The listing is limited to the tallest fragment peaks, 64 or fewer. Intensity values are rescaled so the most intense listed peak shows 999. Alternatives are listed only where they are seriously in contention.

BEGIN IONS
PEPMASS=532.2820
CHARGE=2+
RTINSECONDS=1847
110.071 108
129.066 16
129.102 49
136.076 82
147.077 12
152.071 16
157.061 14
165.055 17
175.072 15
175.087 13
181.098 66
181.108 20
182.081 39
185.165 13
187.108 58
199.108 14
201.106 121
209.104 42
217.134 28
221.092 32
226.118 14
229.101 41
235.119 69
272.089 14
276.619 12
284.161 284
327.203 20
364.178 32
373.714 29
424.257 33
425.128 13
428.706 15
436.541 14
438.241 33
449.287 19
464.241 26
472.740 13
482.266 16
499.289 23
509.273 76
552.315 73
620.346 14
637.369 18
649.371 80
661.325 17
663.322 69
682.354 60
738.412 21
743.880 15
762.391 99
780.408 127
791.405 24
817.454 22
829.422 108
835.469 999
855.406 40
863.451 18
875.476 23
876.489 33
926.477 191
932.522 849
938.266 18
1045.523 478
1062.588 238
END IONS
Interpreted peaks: 835.469 is y8, 932.522 is y9, 284.161 is y3, 780.408 is b7, 201.106 is a2, 762.391 is b7-H2O, 649.371 is internal-PPTKPQ, 509.273 is y5, 552.315 is internal-PTKPQ, 181.098 is internal-PT-H2O, 187.108 is y2, 229.101 is b2, 424.257 is internal-PPTK, 817.454 is y8-H2O, 738.412 is y7, 327.203 is internal-PTK, 637.369 is y6, 199.108 is internal-PT, 226.118 is internal-PQ, 620.346 is y6-NH3
Proposed sequence: MPPTKPQPPA (prob. 90%)
PTMs: none; Formula: C48H78N12O13S; Mass error: -3.5 ppm; Matched intensity: 58%; Measured neutral mass: 1062.549 Da; Stretches of unproven order: P6-Q7, P9-A10

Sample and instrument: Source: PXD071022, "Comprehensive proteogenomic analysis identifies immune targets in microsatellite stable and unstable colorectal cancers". The biological material was derived from Homo sapiens. Sample details: material: primary tumor tissue (colon); clinical group: colorectal adenocarcinoma; extract: HLA class I peptides (W6/32 immunoprecipitation). Undigested sample; no protease applied. The instrument was Orbitrap Ascend.